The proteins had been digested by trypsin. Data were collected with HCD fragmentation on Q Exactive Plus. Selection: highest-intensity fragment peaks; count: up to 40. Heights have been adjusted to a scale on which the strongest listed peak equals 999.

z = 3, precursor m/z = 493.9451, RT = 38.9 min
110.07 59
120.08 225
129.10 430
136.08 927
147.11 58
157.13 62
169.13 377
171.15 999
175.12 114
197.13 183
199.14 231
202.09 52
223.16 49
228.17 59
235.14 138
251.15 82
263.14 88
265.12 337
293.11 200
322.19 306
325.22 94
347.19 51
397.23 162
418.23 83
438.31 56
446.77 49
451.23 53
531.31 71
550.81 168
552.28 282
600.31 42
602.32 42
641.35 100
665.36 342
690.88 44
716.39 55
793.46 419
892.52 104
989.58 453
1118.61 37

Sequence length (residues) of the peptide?
It contains 12 residues.

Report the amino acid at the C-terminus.
Arginine, i.e. R.

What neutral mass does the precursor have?
The value is 1478.813 Da, the product of (m/z − 1.00728) and 3.

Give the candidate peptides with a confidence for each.
VVYEPVKITEFR
Match probability: 99%
Alternative assignments: none in contention

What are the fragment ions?
171.15 a2
136.08 imm. Y
989.58 y8
793.46 y6
169.13 PV-CO internal
665.36 y5
265.12 YE-CO internal
322.19 y2
552.28 y4
199.14 b2
120.08 imm. F
293.11 YE internal
197.13 PV internal
550.81 y9-H2O^2
397.23 y6^2
235.14 VY-CO internal
175.12 y1
892.52 y7
641.35 y10^2
325.22 PVK internal
263.14 VY internal
228.17 VK internal
438.31 PVKI internal
451.23 y3
446.77 y7^2
690.88 y11^2
Probably co-isolated: HITTFYGQLAAEK (3+), giving y1 147.11, b2 251.15, y3 347.19, y4 418.23, y5 531.31, b5 600.31, y7 716.39